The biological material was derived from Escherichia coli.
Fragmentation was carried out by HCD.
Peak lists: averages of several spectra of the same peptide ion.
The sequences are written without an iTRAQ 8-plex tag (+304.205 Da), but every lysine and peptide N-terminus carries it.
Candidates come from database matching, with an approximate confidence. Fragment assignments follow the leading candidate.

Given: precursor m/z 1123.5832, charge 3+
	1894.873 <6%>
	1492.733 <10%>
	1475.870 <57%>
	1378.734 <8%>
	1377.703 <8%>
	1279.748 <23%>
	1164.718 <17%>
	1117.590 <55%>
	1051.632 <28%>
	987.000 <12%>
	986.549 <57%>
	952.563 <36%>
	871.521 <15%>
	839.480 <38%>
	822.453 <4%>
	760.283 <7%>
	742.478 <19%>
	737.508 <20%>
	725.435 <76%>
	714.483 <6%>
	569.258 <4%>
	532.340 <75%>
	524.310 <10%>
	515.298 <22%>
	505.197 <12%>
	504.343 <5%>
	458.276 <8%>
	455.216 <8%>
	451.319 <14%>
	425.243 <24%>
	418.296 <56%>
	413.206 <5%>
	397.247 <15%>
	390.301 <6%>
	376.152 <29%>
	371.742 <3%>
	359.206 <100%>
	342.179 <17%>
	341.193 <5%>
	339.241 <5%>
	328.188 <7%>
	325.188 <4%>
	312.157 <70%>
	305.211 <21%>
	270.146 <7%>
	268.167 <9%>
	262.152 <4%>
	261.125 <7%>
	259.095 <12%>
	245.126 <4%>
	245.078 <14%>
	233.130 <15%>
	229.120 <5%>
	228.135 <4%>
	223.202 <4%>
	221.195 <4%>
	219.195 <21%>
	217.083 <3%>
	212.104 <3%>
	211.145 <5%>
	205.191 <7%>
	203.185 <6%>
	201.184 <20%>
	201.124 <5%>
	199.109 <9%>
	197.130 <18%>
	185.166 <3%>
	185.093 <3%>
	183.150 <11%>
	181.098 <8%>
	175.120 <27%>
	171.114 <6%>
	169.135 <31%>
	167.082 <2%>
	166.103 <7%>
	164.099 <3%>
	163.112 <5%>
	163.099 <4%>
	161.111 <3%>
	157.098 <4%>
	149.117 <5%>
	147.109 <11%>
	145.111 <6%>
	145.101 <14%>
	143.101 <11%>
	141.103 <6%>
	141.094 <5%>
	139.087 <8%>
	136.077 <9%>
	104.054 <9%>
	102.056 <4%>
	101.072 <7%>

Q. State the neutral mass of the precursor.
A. Multiplying (m/z − 1.00728) by 3 gives a neutral mass of 3367.728 Da.

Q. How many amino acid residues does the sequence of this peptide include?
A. Residues: 28.

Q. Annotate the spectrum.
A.
ion	m/z
y1 +R	175.120
y2 +S	262.152
y3 +P	359.206
y4 +V	458.276
y5 +G	515.298
y7 +PL	725.435
y8 +N	839.480
y9 +L	952.563
y10 +V	1051.632
y11 +I	1164.718
y12 +D	1279.748
y14 +PV	1475.870
b1 +I	418.296
b2 +N	532.340
b4 +PI	742.478
b5 +E	871.521
b6 +D	986.549
b7 +M	1117.590
b9 +PY	1377.703
b10 +D	1492.733
y2-NH3	245.126
y3-H2O	341.193
y3-NH3	342.179
y8-NH3	822.453
a1	390.301
a2	504.343
a4	714.483
int. GV	157.098
int. PS-H2O	167.082
int. PV-CO	169.135
int. LG	171.114
int. TP-H2O	181.098
int. PI-CO	183.150
int. PS	185.093
int. PV	197.130
int. TP	199.109
int. DI-CO	201.124
int. PI	211.145
int. NP	212.104
int. ED-CO	217.083
int. LN	228.135
int. DI	229.120
int. PY-CO	233.130
int. ED	245.078
int. PY	261.125
int. PLG	268.167
int. PVD	312.157
int. NPI	325.188
int. VDI	328.188
int. PYD	376.152
int. TPVD	413.206
int. PVDI	425.243
int. PIED	455.216
int. PYDE	505.197
int. PVDIV	524.310
imm(E)	102.056
imm(M)	104.054
imm(Y)	136.077
intact tag	305.211

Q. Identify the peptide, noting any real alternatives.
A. INPIEDMPYDENGTPVDIVLNPLGVPSR
Estimated confidence: almost certain, 99%

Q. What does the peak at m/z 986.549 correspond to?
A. m/z 986.549 = b6; the first 6 residues (INPIED), charge 1+.